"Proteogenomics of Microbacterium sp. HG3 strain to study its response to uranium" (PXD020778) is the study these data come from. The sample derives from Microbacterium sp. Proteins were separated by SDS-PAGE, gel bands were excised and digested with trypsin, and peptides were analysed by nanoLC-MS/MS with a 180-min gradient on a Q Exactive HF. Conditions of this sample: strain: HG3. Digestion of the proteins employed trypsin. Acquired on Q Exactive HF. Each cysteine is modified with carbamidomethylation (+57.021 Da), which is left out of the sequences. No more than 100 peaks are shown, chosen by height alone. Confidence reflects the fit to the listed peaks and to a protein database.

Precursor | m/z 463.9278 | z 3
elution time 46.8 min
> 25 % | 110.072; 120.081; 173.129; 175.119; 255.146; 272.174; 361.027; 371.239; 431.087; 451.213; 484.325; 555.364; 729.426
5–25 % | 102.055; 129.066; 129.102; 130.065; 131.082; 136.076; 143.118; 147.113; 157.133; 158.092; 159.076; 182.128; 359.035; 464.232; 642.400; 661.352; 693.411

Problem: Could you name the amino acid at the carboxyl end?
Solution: Arginine [R].

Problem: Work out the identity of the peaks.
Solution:
ion	m/z
y1	175.119
y2	272.174
y3	371.239
y4	484.325
y5	555.364
y6	642.400
y7	729.426
b3	451.213
b5	661.352
y1-NH3	158.092
y2-NH3	255.146
internal-SA-CO	131.082
internal-SA	159.076
immonium F	120.081

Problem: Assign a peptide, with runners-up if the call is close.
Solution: M[Oxidation]RFPLSSAIVPR
Probability correct: 99%

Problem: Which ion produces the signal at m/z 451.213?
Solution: At m/z 451.213 the ion is b3, which denotes the first 3 residues (MRF), charge 1+.

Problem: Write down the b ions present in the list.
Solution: b3 and b5.